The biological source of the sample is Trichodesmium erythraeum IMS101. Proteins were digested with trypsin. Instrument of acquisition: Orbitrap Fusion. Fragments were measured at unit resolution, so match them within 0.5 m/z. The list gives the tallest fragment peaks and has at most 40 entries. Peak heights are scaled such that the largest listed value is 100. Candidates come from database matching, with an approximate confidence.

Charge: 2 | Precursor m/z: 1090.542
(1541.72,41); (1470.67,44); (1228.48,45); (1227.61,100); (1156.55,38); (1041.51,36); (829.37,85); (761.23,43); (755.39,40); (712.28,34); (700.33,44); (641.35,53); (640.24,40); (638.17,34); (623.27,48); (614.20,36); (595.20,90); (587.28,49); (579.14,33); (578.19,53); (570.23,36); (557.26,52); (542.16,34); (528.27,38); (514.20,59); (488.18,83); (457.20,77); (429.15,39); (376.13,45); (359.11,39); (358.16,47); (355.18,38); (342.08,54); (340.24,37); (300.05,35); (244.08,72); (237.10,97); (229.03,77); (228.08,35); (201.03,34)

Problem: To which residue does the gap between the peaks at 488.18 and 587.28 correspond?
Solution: A gap of 99.10 fits valine (V), residue mass 99.07.

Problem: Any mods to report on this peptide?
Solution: No, none.

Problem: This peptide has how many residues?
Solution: Its length is 19 residues.

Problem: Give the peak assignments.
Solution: y11 1227.61; a2 237.10; y7 829.37; y4 488.18; y2 244.08; y5 587.28; y11 13C 1228.48; y6 700.33; b5 640.24; y10 1156.55; y11++ 614.20; y9 1041.51

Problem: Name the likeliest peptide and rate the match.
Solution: TYNNFAELADIVELVDEPK
Probability correct: 0.99

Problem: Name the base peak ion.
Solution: That's y11 at m/z 1227.61, in other words the last 11 residues (ADIVELVDEPK), charge 1+.

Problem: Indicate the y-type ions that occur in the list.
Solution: y2, y4, y5, y6, y7, y9, y10 and y11.